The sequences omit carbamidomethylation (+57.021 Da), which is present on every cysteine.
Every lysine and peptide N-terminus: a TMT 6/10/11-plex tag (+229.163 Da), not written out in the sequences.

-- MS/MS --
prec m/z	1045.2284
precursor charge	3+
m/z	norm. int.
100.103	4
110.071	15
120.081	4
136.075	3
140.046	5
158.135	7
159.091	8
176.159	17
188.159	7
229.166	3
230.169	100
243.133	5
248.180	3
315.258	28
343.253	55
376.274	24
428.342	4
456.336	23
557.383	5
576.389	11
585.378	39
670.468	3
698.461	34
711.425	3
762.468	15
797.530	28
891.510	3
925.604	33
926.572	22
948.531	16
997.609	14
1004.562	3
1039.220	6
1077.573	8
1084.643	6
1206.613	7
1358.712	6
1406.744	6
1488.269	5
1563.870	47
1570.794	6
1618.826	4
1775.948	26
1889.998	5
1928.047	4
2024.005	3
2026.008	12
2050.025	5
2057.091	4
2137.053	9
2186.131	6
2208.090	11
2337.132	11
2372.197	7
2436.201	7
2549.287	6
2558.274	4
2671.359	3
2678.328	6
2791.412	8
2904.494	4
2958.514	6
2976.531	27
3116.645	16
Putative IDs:
- IIELVEASCNPDKEEGEWISK (confidence 99%)
PTMs: only the fixed ones
Elemental formula: C130[13C]12H228N29[15N]3O44S
Precursor error: +0.4 ppm
Explained intensity: 77%
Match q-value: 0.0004
Peak annotations: 230.169 -> whole tag; 343.253 -> b1; 1563.870 -> y9; 585.378 -> b3; 698.461 -> b4; 315.258 -> a1; 797.530 -> b5; 1775.948 -> y11; 376.274 -> y1; 456.336 -> b2; 926.572 -> b6; 948.531 -> y6; 762.468 -> y4; 997.609 -> b7; 2337.132 -> y16; 2208.090 -> y15; 576.389 -> y3; 2137.053 -> y14; 2791.412 -> y20; 159.091 -> imm W; 1077.573 -> y7; 2372.197 -> b17; 1206.613 -> y8; 2436.201 -> y17; 1039.220 -> parent-H2O+++; 2678.328 -> y19; 2186.131 -> b15; 1570.794 -> b12; 2549.287 -> y18; 1084.643 -> b8; 1358.712 -> b10; 1889.998 -> y12; 2050.025 -> y13; 243.133 -> internal IE; 557.383 -> a3; 1928.047 -> b13; 2057.091 -> b14; 2558.274 -> b18; 428.342 -> a2; 670.468 -> a4; 2671.359 -> b19; 891.510 -> y5

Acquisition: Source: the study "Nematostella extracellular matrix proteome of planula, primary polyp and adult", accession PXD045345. Species sampled: Nematostella vectensis. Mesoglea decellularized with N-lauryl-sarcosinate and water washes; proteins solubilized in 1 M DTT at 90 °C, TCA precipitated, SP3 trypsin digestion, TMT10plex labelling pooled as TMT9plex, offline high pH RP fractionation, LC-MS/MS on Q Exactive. Conditions of this sample: material: decellularized mesoglea (extracellular matrix). Enzymatic digestion was performed using trypsin. Acquired on Q Exactive.